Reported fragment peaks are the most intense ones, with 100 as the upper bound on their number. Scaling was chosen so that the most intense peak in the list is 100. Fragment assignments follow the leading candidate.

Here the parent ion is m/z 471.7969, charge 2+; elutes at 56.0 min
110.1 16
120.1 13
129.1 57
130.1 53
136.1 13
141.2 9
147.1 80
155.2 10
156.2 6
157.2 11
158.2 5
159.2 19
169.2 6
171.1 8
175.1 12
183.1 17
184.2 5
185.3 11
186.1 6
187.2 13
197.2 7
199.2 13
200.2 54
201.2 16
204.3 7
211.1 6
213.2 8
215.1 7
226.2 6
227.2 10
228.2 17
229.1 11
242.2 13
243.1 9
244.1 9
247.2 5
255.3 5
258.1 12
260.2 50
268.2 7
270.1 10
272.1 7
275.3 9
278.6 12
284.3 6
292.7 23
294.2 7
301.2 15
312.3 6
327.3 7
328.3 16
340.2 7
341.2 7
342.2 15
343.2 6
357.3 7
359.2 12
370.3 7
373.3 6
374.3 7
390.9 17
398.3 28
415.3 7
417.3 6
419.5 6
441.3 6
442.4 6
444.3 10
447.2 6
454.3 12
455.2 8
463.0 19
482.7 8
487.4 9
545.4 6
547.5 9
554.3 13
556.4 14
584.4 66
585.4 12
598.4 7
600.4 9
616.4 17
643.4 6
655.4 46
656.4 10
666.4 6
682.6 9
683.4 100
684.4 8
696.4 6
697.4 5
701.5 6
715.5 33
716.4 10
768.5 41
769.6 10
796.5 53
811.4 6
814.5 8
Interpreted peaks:
147.1 y(1)
260.2 y(2)
359.2 y(3)
545.4 y(4)
270.1 b(2)
398.3 b(3)
584.4 b(4)
683.4 b(5)
796.5 b(6)
666.4 b(5)-NH3
129.1 a(1)
370.3 a(3)
242.2 a(2) or y(2)-H2O
463.0 precursor-H2O 2+
159.2 imm. W
585.4 b(4) isotope
684.4 b(5) isotope
Interpretation: RLQWVLK
Conf.: 75%
Close rivals: something else - 25%

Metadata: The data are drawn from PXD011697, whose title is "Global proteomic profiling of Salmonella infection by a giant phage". Species of origin: Salmonella phage SPN3US. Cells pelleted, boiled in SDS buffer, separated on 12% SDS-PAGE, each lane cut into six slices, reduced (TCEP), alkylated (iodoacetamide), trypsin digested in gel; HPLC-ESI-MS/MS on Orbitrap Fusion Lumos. Experimental condition: material: cells; medium: M9CA medium with glucose. Peptides were generated by digestion with trypsin. Which instrument? Orbitrap Fusion Lumos. Expect fragment mass errors of up to 0.5 m/z.